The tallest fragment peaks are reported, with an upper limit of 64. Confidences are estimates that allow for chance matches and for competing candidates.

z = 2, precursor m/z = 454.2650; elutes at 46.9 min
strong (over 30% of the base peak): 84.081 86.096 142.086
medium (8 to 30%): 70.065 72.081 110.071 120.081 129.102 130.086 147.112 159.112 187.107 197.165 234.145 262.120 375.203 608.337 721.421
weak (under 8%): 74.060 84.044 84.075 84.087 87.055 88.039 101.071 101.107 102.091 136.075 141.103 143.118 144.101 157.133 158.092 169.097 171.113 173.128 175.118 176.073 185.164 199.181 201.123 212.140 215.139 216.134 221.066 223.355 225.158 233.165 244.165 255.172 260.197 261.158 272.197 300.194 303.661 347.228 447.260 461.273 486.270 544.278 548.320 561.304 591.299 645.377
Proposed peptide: K(+58.01)LFNLSK (75%)
Neutral mass: 906.515 Da
Fragment annotation: y1 +K (147.11), y2 +S (234.15), y3 +L (347.23), y4 +N (461.27), y5 +F (608.34), y6 +L (721.42), b2 +K(+58.01)L (300.19), b3 +F (447.26), b4 +N (561.30), y1-H2O (129.10), y1-NH3 (130.09), y2-H2O (216.13), b4-NH3 (544.28), a1 (159.11), a2 (272.20), internal LFN (375.20), Imm-K-NH3 (84.08), Imm-L/I (86.10), Imm-N (87.06), Imm-K (101.11), Imm-F (120.08)

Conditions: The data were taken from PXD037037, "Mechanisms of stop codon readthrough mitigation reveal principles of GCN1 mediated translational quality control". Species listed for the study: Caenorhabditis elegans and Homo sapiens. The digestion used trypsin. Run on Q Exactive HF, fragmented with HCD.